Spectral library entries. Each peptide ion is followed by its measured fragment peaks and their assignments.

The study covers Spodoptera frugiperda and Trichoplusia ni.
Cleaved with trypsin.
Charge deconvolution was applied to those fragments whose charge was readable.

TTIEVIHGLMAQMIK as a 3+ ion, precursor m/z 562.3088
129.103 4 y1-H2O
130.087 28 y1-NH3
147.113 10 y1
157.098 13
175.108 33 a2
185.092 8 b2-H2O
187.144 12 int TI-CO
203.103 22 b2
215.139 7 int TI
229.118 4 int EV
243.134 15 int IE
251.150 4 int IH
260.197 8 y2
298.176 4 b3-H2O
342.202 16 int IEV
391.238 6 y3
529.336 9
590.333 6 y5
592.346 5
624.389 4
721.376 10 y6
769.351 4
834.457 9 y7
882.436 7
891.480 63 y8
947.533 4
964.528 5
979.510 9
1028.539 100 y9
1092.581 7
1110.551 6
1141.626 29 y10
1223.623 12
1240.685 6 y11
1240.697 12
1351.719 17 y12-H2O
1369.734 46 y12
1482.820 58 y13
1583.868 13 y14
1622.877 15
Posterior probability: 0.99

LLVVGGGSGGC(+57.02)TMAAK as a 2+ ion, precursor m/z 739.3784
129.065 3
129.103 2 y1-H2O
136.076 1
138.055 1
147.113 1 y1
171.149 10 int VV-CO
187.072 2
199.145 3 int VV
199.181 24 a2
213.160 3 int LV
218.150 2 y2
227.176 72 b2
228.717 1
258.108 12
270.181 2
281.222 5
289.187 3 y3
304.592 1
326.244 28 b3
345.142 2
375.692 2
522.283 2
538.299 11
750.380 38
795.352 11 y8
882.378 6 y9
939.406 10 y10
996.426 22 y11
1019.478 5
1035.445 3 y12-H2O
1053.447 100 y12
1106.520 10
1107.508 2
1152.518 61 y13
1251.588 14 y14
Posterior probability: 0.99

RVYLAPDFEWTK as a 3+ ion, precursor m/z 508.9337
120.081 7 b2-NH3 2+
129.102 12 y1-H2O
130.086 6 y1-NH3
136.076 14 imm Y
147.113 14 y1
159.092 4 imm W
173.092 4
185.165 6
197.129 3
201.123 15
204.136 4
213.087 12 int PD
213.160 7
229.118 5
248.160 7 y2
419.239 31 b3
434.243 12 y3
489.194 5 int PDFE
504.332 19 a4
505.721 5
532.325 74 b4
563.280 7 y4
575.366 39 a5
603.362 68 b5
611.796 11
612.306 7
644.417 5
675.276 4 int PDFEW
697.388 5
710.350 27 y5
736.319 4
816.363 5
825.377 41 y6
839.561 3
922.430 100 y7
1091.505 4
1123.526 38
1450.695 7
1462.885 4
1516.347 4
Posterior probability: 0.99